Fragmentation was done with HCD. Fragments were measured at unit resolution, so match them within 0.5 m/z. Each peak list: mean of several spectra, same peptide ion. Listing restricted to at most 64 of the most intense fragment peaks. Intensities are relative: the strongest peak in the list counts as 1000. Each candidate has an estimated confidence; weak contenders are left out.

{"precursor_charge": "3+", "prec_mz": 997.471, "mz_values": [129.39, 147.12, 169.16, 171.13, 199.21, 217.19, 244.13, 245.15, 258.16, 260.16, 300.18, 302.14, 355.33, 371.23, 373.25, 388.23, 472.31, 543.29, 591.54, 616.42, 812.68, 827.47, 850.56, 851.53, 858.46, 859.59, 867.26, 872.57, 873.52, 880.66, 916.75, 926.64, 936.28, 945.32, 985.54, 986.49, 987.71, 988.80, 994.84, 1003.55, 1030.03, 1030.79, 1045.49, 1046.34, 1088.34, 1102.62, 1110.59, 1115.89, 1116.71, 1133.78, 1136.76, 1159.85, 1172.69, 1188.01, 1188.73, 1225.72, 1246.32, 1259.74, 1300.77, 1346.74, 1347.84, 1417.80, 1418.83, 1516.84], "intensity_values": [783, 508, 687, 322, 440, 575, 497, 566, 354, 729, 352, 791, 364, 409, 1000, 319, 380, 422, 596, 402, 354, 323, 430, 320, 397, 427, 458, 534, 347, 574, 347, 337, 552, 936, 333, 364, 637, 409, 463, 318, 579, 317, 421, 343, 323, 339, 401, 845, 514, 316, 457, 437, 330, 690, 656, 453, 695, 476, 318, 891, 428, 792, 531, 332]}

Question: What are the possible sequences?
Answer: LMGAQDGSGDAVEQDVASSNAHC[+57.0215]VAFLIK [0.99]

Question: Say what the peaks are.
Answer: 147.12 y1+ | 260.16 y2+ | 591.54 y5+ | 850.56 y7+ | 987.71 y8+ | 1172.69 y10+ | 1259.74 y11+ | 1346.74 y12+ | 1417.80 y13+ | 1516.84 y14+ | 880.66 y16++ | 945.32 y17++ | 994.84 y18++ | 1030.03 y19++ | 1159.85 y22++ | 1188.01 y23++ | 245.15 b2+ | 302.14 b3+ | 616.42 b6+ | 1003.55 b11+ | 1102.62 b12+ | 355.33 y3-H2O+ | 217.19 a2+ | 373.25 b4+ or y3+ | 988.80 y8+ M+1 | 1347.84 y12+ M+1 | 1418.83 y13+ M+1

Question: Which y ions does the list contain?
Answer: y1, y2, y5, y7, y8, y10, y11, y12, y13, y14, y16, y17, y18, y19, y22 and y23.

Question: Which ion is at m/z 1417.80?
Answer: For m/z 1417.80, the assignment is y13+: the last 13 residues (ASSNAHCVAFLIK), charge 1+.

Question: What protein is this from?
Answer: Sucrose-phosphate synthase (SPS, P31927), residues 898 to 926.